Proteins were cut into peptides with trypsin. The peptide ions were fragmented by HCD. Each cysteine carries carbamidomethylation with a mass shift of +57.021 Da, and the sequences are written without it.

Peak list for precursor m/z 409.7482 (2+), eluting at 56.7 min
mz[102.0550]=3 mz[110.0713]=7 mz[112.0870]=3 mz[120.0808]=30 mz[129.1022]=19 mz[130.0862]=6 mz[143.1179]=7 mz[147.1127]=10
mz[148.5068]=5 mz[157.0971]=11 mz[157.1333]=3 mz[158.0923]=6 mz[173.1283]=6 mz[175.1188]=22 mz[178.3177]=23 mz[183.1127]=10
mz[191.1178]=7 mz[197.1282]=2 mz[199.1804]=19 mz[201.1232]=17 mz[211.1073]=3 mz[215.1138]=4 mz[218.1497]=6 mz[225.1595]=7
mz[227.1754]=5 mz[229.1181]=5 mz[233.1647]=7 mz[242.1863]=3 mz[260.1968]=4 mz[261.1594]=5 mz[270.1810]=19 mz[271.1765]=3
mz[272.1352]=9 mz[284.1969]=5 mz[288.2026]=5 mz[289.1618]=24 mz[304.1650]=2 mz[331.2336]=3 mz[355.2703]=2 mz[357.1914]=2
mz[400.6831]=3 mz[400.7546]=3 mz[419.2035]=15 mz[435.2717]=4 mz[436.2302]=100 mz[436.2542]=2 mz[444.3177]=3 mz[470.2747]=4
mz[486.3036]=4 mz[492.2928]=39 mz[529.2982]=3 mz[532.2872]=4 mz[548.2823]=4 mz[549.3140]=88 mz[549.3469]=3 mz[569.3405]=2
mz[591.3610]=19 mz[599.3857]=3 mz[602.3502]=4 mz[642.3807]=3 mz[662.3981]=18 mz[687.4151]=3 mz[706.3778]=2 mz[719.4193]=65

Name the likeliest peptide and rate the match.
VGIIFGGR 0.99

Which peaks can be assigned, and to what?
  112.0870 Imm-R-NH3
  120.0808 Imm-F
  129.1022 a2
  157.0971 b2
  158.0923 y1-NH3
  175.1188 y1
  199.1804 int(II-CO)
  215.1138 y2-NH3
  227.1754 int(II)
  233.1647 int(IF-CO)
  242.1863 a3
  261.1594 int(IF)
  270.1810 b3
  272.1352 y3-NH3
  284.1969 int(GII)
  289.1618 y3
  419.2035 y4-NH3
  436.2302 y4
  532.2872 y5-NH3
  549.3140 y5
  569.3405 b6-H2O
  662.3981 y6
  719.4193 y7

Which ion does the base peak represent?
Ion: y4. m/z: 436.2302. Corresponds to the last 4 residues (FGGR), charge 1+.

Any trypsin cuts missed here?
There are none.